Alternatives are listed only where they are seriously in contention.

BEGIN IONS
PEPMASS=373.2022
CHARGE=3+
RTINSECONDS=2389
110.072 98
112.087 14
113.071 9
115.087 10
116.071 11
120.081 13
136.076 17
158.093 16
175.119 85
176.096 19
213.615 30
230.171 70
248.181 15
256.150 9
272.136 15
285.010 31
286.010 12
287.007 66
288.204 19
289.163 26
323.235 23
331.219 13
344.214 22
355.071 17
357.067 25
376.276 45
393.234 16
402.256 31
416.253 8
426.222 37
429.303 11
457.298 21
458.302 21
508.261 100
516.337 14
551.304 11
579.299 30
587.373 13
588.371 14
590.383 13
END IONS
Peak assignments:
175.12  y1
289.16  y2
426.22  y3
213.62  y3(2+)
393.23  b1
508.26  b2
579.30  b3
158.09  y1-NH3
272.14  y2-NH3
551.30  a3
110.07  Imm-H
112.09  Imm-R-NH3
136.08  Imm-Y
230.17  tag ion
Rank 1: (tmt)-YDALHNR (99%)
Elemental formula: C46[13C]4H77N14[15N]O14 | Precursor mass error: -2.8 ppm | Intensity explained: 53% | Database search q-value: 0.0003 | Species: Saccharomyces cerevisiae | Measured neutral mass: 1116.585 Da | Residues whose order the peaks leave open: none

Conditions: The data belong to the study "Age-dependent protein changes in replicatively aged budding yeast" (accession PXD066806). The origin of the sample is Saccharomyces cerevisiae. Experimental condition: strain: BY4743 (diploid); material: isolated nuclei. The protease used was trypsin. Data acquired on Q Exactive.